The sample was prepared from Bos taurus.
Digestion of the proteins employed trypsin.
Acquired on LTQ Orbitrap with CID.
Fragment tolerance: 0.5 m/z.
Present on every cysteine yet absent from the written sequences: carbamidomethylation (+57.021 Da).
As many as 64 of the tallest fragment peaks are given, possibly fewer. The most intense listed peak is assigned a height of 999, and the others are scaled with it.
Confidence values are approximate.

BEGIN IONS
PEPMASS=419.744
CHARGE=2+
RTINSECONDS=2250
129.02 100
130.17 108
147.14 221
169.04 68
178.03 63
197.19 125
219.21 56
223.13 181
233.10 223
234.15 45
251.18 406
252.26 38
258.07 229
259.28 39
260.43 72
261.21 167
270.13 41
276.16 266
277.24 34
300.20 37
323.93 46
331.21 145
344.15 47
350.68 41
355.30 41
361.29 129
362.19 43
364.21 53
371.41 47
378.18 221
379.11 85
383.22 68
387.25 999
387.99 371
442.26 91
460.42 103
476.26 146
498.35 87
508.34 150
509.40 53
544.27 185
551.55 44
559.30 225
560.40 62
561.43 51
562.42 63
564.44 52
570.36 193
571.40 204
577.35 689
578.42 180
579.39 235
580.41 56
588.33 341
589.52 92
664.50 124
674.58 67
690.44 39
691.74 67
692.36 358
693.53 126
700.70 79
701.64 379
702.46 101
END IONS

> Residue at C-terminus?
K = lysine.

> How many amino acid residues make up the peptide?
Its length is 7 residues.

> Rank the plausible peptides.
HLQEALK - confident, 99%

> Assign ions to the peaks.
y(1): 147.14
y(3): 331.21
y(4): 460.42
y(5): 588.33
y(6): 701.64
b(2): 251.18
b(4): 508.34
b(5): 579.39
b(6): 692.36
y(4)-H2O: 442.26
y(5)-H2O: 570.36
b(2)-H2O: 233.10
b(3)-H2O: 361.29
a(2): 223.13
b(4) iso1: 509.40
b(5) iso1: 580.41
y(5) iso1: 589.52
b(6) iso1: 693.53
y(6) iso1: 702.46

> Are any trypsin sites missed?
Missed sites: 0.

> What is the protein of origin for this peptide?
Microtubule associated protein 1A (MAP1A, A0A3Q1M9Z4), residues 914 to 920.